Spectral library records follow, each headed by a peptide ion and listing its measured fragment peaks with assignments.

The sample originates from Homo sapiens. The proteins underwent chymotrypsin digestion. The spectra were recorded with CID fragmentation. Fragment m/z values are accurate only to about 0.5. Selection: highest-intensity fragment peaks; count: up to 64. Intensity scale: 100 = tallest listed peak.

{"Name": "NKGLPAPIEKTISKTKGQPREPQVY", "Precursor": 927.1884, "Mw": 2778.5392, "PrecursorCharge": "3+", "mz": [327.2, 396.2, 413.3, 547.3, 588.1, 657.2, 675.3, 731.0, 769.2, 789.9, 792.2, 797.4, 798.4, 811.6, 817.4, 829.1, 839.4, 840.6, 845.5, 846.3, 848.4, 854.1, 855.1, 861.5, 865.1, 867.3, 873.2, 874.2, 875.2, 888.6, 889.5, 891.4, 892.3, 893.2, 900.2, 909.5, 910.4, 915.8, 918.4, 931.7, 944.8, 946.8, 995.2, 1073.6, 1074.5, 1080.1, 1093.7, 1094.7, 1100.2, 1127.0, 1135.8, 1138.0, 1162.5, 1175.5, 1176.5, 1184.4, 1185.2, 1186.3, 1240.7, 1261.1, 1269.5, 1270.3, 1271.2, 1302.7], "intensity": [2, 3, 9, 2, 2, 4, 3, 3, 3, 3, 2, 3, 5, 3, 2, 3, 3, 2, 2, 5, 2, 6, 5, 3, 3, 6, 4, 2, 2, 5, 5, 2, 4, 5, 4, 14, 5, 2, 2, 3, 2, 2, 3, 8, 4, 2, 2, 2, 5, 2, 3, 4, 3, 6, 3, 100, 34, 3, 6, 4, 30, 3, 2, 3], "label": ["", "", "b4", "", "", "", "", "", "", "", "", "", "", "", "", "", "", "", "", "", "", "b16++", "", "", "", "", "", "", "", "y7", "", "", "", "", "", "", "", "", "", "", "", "b18++", "", "y9", "y9 M+1", "", "", "", "y19++", "", "y20++", "", "", "", "", "y21++", "", "", "y22++", "", "y23++", "", "", "y11"]}
Confidence: confident, 99%